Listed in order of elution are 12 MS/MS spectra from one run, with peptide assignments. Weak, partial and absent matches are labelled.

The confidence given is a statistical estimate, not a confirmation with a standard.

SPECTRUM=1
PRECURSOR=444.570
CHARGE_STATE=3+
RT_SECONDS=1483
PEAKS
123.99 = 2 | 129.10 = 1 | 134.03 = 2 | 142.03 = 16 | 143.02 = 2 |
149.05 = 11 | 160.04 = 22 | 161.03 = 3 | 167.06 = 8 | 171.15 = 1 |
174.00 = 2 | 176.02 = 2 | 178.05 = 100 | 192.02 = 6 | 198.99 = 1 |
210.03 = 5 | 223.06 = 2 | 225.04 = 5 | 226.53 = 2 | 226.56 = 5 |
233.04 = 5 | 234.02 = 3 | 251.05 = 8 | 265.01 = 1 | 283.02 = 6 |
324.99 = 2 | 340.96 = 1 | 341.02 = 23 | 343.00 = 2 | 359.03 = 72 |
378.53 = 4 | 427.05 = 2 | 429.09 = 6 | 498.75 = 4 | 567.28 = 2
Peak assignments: y7^2 = 498.75, y8^2 +H = 567.28, y8^3 = 378.53, a2 = 171.15
ID: VVHFQEFNRR
Confidence: 0.60

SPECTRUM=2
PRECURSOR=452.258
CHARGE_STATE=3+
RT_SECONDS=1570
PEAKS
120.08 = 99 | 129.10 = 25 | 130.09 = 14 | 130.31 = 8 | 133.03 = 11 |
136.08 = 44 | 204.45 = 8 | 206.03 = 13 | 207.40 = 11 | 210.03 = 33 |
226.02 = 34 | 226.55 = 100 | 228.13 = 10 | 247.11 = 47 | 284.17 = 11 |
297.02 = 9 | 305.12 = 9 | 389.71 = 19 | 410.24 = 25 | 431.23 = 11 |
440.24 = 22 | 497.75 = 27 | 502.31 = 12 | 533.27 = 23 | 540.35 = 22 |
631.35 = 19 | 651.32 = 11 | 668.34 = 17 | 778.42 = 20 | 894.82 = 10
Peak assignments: y2 +HK = 284.17, y6 = 668.34, b5 = 540.35, y1-H2O = 129.10, y1-NH3 = 130.09, y6-NH3 = 651.32, b4-NH3 = 410.24, immonium F = 120.08
ID: KAINIFNGNVHK
Confidence: 0.90
Matched intensity: 31%
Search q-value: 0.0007
Order taken from the database: K1-I5, N7-V10, H11-K12

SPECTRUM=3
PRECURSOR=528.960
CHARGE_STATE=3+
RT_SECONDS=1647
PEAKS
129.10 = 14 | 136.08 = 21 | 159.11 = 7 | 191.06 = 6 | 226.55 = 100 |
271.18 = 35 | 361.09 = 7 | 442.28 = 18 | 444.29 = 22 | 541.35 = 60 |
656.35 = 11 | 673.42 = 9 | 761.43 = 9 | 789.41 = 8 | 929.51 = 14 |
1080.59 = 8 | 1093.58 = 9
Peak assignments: y4 = 444.29, y5 +P = 541.35, y5^2 = 271.18, y7 +GY = 761.43, b5 = 656.35, immonium Y = 136.08
ID: VQHKYPAGYPGVIR
Confidence: 0.90
Matched intensity: 44%
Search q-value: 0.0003
Protein: Peptidase S8 (CBS1_04240, A0ABX5QRB4)
Order taken from the database: V1-Y5, P6-A7, G8-Y9, G11-R14

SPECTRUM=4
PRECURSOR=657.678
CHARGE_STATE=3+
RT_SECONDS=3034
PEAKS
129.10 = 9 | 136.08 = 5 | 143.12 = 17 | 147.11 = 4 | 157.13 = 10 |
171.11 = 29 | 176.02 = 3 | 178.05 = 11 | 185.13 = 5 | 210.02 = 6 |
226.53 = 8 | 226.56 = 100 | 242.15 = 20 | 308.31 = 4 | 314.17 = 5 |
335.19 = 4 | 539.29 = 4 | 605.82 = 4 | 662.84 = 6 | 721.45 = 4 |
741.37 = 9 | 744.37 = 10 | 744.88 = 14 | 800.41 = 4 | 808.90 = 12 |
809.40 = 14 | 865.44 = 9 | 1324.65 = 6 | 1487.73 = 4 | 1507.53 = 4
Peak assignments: y1 +K = 147.11, y3 +ST = 335.19, y5 +GF = 539.29, y7 +TT = 741.37, y12^2 = 605.82, y13^2 +N = 662.84, y14 +Y = 1487.73, y14^2 = 744.37, y15^2 +E = 808.90, y16^2 +L = 865.44, b2 +VA = 171.11, b3 +A = 242.15, y1-H2O = 129.10, b8-H2O = 800.41, a2 = 143.12, internal-AL-CO = 157.13, internal-AL = 185.13, internal-ALE = 314.17, immonium Y = 136.08, y14^2 13C = 744.88, y15^2 13C = 809.40
ID: VAALEYNGGNIKTTGFSTK
Confidence: 0.99
Matched intensity: 57%
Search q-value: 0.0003
Protein: Peptidase S8 (CBS1_04240, A0ABX5QRB4)
Order taken from the database: V1-A2, G8-K12, G15-F16, S17-T18

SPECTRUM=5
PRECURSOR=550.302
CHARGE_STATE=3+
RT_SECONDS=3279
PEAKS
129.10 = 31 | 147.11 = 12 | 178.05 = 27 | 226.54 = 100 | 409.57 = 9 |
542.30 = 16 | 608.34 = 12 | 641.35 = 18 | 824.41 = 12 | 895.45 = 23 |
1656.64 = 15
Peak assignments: y1 +K = 147.11, y5 = 608.34, y7 +SE = 824.41, y8 +A = 895.45, b5 = 542.30, b6 +V = 641.35, y1-H2O = 129.10
ID: GKLNEVIASENFTVK
Confidence: 0.90
Matched intensity: 45%
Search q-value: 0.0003
Order taken from the database: G1-E5, S9-E10, N11-V14

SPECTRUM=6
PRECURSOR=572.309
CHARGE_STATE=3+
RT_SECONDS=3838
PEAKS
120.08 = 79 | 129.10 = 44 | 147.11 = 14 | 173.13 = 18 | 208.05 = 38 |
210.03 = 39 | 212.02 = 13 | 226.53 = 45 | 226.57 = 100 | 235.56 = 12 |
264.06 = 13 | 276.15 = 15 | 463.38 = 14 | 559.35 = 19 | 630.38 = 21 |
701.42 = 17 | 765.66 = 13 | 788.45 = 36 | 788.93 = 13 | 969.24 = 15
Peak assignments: y1 +K = 147.11, y2 +E = 276.15, y5 +LGI = 559.35, y6 +A = 630.38, y7 +A = 701.42, y8 +S = 788.45, y1-H2O = 129.10, immonium F = 120.08
ID: FGAGHVGTSISAALGIEK
Confidence: 0.90
Matched intensity: 42%
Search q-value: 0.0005
Order taken from the database: F1-I10, L14-I16

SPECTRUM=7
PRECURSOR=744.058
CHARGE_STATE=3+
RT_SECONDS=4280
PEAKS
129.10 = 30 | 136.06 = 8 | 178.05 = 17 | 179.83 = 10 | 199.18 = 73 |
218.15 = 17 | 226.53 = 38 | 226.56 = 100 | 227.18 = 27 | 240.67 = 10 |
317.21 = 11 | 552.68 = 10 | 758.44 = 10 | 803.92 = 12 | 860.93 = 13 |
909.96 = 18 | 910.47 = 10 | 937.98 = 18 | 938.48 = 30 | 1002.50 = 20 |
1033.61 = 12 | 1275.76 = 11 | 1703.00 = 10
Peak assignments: y2 +AK = 218.15, y3 +V = 317.21, y7 = 758.44, y9 +FK = 1033.61, y14^2 = 803.92, y15^2 +N = 860.93, y17^2 +GP = 937.98, y18^2 +E = 1002.50, b2 +IL = 227.18, y1-H2O = 129.10, a2 = 199.18, y17^2 13C = 938.48
ID: ILEGPNSEDLEFKNVVEVAK
Confidence: 0.90
Matched intensity: 53%
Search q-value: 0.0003
Order taken from the database: G4-P5, S7-E11, F12-K13, N14-E17, A19-K20

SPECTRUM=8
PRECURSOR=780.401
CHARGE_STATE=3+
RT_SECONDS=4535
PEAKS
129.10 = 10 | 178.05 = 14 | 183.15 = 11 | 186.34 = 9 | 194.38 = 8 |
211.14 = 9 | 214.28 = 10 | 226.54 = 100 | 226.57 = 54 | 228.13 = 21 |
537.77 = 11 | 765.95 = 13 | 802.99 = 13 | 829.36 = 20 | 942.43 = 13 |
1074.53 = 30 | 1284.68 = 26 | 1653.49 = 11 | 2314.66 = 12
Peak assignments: y9 = 1074.53, y9^2 = 537.77, y11 +PL = 1284.68, b2 +VQ = 228.13, b7 = 829.36, b8 +I = 942.43, y1-H2O = 129.10
ID: VQEDEIDILPLPEETEDKVK
Confidence: 0.90
Matched intensity: 33%
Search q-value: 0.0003
Order taken from the database: V1-Q2, E3-D7, P10-L11, P12-K20

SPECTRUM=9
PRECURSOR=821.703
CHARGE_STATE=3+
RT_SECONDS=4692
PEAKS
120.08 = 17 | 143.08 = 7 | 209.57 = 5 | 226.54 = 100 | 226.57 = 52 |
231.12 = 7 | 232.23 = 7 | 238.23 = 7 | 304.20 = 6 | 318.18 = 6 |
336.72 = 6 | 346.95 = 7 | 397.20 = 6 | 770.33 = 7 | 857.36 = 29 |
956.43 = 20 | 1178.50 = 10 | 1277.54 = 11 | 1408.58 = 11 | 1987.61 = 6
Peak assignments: y8 = 857.36, y9 +V = 956.43, b2 +AA = 143.08, b7 = 770.33, b11 = 1178.50, b12 +V = 1277.54, b13 +M = 1408.58, immonium F = 120.08
ID: AAFDYAMDHGVVMVVSSGNDYSK
Confidence: 0.90
Matched intensity: 34%
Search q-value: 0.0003
Protein: Peptidase S8 (CBS1_04240, A0ABX5QRB4)
Order taken from the database: F3-M7, D8-V11, S16-K23

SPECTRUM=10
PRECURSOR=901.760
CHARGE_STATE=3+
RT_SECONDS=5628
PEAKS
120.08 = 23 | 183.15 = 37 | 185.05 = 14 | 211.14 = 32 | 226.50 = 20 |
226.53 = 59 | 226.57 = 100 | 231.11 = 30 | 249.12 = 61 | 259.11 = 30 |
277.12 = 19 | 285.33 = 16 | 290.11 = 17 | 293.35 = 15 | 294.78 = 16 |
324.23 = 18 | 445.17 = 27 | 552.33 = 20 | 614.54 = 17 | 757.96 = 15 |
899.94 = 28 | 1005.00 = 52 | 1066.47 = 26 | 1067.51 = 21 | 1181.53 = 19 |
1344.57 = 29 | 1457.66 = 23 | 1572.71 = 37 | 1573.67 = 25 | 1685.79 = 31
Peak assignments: y9 = 1181.53, y10 +Y = 1344.57, y11 +I = 1457.66, y12 +D = 1572.71, y13 +I = 1685.79, y14^2 +L = 899.94, y16^2 +PI = 1005.00, b2 +EF = 277.12, b2-H2O = 259.11, b4-H2O = 445.17, a2 = 249.12, internal-PI-CO = 183.15, internal-PI = 211.14, internal-PIL = 324.23, immonium F = 120.08
ID: EFEGMTPILIDIYDQNDNRYEK
Confidence: 0.90
Matched intensity: 53%
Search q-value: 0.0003
Protein: Carboxypeptidase regulatory-like domain-containing protein (CBS1_04235, A0ABX5QRC4)
Order taken from the database: E1-F2, E3-T6, P7-I8, D14-K22

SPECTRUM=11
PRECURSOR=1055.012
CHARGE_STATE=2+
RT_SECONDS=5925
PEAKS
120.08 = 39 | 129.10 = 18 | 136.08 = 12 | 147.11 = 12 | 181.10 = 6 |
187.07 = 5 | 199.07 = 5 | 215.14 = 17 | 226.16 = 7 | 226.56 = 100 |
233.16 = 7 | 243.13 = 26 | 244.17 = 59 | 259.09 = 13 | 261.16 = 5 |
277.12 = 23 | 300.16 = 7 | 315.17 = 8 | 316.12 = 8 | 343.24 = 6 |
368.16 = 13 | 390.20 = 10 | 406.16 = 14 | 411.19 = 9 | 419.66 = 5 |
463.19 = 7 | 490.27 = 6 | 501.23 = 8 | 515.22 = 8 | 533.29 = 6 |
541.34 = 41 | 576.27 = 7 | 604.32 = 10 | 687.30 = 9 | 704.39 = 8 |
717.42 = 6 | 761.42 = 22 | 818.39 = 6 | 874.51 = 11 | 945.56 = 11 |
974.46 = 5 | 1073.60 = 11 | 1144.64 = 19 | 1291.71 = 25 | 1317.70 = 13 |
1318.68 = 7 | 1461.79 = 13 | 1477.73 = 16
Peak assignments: y1 +K = 147.11, y5 = 533.29, y6 +A = 604.32, y7 +L = 717.42, y13 = 1317.70, y14 +C(+57.02) = 1477.73, b2 +EG = 187.07, y1-H2O = 129.10, y3-H2O = 315.17, b5-H2O = 368.16, b6-H2O = 515.22, immonium F = 120.08
ID: EGAGAFVC(+57.02)GEETALLASIEGK
Confidence: 0.90
Matched intensity: 22%
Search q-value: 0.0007
Protein: 4Fe-4S dicluster domain-containing protein (CBS1_01715, A0ABX5QUE9)
Order taken from the database: E1-G2, A3-V7, G9-L14, S17-G20

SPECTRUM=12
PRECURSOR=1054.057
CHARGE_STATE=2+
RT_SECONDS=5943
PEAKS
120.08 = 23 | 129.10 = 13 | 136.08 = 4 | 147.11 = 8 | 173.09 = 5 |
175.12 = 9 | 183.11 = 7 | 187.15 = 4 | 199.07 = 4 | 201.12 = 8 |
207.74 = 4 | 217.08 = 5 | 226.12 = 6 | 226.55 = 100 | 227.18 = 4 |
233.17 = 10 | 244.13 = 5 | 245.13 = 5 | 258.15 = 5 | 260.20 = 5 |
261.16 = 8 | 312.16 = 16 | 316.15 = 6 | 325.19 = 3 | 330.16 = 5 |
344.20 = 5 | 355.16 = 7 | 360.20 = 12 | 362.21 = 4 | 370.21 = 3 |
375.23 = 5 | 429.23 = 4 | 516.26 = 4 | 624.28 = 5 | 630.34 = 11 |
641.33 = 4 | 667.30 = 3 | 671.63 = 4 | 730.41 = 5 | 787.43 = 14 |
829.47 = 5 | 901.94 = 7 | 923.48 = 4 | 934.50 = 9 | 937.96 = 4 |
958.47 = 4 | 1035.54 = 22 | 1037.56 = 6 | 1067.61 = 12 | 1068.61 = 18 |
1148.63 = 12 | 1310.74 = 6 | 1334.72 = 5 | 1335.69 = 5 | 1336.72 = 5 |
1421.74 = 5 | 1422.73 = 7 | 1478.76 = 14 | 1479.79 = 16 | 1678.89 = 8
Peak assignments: y1 +K = 147.11, y2 +L = 260.20, y3 +D = 375.23, y6 +NQL = 730.41, y7 +G = 787.43, y8 +F = 934.50, y9 +T = 1035.54, y10 +L = 1148.63, y11 +W = 1334.72, y12 +S = 1421.74, y13 +G = 1478.76, y15 +SL = 1678.89, b2 +IS = 201.12, b3 +E = 330.16, b4 +V = 429.23, b5 +S = 516.26, y1-H2O = 129.10, b2-H2O = 183.11, b3-H2O = 312.16, internal-SLG = 258.15, internal-SEV = 316.15, internal-LTF-H2O = 344.20, internal-LTF = 362.21, immonium F = 120.08
ID: ISEVSLGSWLTFGNQLDLK
Confidence: 0.99
Matched intensity: 39%
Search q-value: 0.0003
Order taken from the database: I1-S2, N14-L16

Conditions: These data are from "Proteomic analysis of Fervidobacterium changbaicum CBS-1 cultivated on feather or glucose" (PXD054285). The sample was obtained from Fervidobacterium changbaicum. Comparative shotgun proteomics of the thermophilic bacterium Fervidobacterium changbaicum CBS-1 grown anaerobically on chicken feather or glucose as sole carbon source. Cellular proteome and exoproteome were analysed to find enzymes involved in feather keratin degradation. Conditions of this sample: strain: CBS-1; genome: CP026721. Digestion of the proteins employed trypsin. Run on Orbitrap Exploris 480.